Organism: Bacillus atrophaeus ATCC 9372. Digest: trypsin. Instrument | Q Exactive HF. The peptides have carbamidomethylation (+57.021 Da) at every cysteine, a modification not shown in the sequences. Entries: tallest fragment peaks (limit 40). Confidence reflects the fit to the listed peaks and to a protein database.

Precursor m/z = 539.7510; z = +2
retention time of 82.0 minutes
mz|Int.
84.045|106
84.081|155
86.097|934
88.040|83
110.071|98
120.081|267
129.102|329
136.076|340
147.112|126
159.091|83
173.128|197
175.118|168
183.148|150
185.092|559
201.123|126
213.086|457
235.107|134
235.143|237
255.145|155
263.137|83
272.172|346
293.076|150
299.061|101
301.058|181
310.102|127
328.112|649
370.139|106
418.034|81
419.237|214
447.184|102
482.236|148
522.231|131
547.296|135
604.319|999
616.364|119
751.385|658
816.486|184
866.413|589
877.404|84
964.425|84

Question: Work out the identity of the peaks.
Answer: [(175.118, "y1 +R"), (272.172, "y2 +P"), (419.237, "y3 +F"), (547.296, "y4 +Q"), (604.319, "y5 +G"), (751.385, "y6 +F"), (866.413, "y7 +D"), (482.236, "y8 2+ +P"), (213.086, "b2 +DP"), (328.112, "b3 +D"), (255.145, "y2-NH3"), (310.102, "b3-H2O"), (88.040, "a1"), (185.092, "a2"), (84.045, "Q-NH3 immonium"), (120.081, "F immonium")]

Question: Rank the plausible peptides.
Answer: DPDFGQFPR
Confidence: 0.99

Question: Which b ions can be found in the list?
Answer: b2 and b3.

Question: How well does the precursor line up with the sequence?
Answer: With a calculated m/z of 539.7513, the error comes to -0.5 ppm.

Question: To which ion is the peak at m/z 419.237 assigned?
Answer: The identity of the m/z 419.237 peak is y3: the last 3 residues (FPR), charge 1+.

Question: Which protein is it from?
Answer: 1,4-dihydroxy-2-naphthoyl-CoA synthase (menB, A0ABN3ZE98), residues 262 to 270.